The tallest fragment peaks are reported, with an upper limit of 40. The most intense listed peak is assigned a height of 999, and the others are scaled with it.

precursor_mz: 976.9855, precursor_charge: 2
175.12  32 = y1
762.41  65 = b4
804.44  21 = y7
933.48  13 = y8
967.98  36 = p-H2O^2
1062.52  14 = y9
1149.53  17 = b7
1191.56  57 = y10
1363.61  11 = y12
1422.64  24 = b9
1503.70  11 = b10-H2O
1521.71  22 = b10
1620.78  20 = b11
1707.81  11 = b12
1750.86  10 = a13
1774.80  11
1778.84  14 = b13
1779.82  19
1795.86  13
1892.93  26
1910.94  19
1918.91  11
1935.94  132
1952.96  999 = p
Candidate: [TMTpro]-REGDEEEWSVVSAR (prob. 99%)
Molecular formula: C76[13C]7H130N22[15N]2O30 | Bond coverage: 10 of 13 | Protein match: Titin (TTN, A0A9F5I8Y1) | Location: 26498-26511 | Protein's organism: Python bivittatus | Order not fixed by the main ion series: R1-E2, G3-D4, W8-S9

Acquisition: Biological source: Python bivittatus. Recorded for this sample: material: heart ventricle tissue; mixed: pooled feeding timepoints (TMT multiplex). Cleaved with trypsin. These spectra were measured on Q Exactive HF-X. Processing: isotope clusters collapsed and converted to charge 1; other peaks left as measured.